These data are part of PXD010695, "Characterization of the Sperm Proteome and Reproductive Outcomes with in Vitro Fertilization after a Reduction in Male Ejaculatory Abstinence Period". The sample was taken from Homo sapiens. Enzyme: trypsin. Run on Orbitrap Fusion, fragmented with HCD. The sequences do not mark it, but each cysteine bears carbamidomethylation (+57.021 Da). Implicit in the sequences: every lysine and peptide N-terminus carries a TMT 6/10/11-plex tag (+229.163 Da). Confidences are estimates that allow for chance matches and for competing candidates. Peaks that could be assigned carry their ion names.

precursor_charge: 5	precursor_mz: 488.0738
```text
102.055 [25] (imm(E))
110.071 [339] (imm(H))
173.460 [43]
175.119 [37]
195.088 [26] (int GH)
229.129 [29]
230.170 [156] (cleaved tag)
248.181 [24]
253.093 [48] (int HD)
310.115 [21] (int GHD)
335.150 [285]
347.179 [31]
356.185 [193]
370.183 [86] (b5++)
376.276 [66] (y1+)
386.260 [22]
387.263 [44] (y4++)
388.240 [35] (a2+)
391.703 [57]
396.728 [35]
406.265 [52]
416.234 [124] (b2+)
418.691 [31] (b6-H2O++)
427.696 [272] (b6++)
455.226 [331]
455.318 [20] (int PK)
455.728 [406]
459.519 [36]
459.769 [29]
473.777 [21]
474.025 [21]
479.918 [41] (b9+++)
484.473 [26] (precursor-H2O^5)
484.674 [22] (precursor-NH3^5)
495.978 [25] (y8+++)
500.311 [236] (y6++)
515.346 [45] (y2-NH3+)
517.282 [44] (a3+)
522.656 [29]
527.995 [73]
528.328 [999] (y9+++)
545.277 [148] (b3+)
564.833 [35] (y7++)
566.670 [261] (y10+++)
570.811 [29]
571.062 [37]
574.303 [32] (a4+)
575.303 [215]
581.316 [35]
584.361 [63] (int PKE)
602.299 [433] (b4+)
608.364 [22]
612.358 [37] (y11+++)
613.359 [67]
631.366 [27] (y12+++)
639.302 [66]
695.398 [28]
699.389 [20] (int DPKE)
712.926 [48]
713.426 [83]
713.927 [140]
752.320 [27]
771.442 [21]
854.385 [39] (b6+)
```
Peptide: GEEGHDPKEPEQLRK (confidence 99%)
Share of listed intensity explained: 60%
Backbone bonds with an ion: 10 of 14
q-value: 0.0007
Organism: Homo sapiens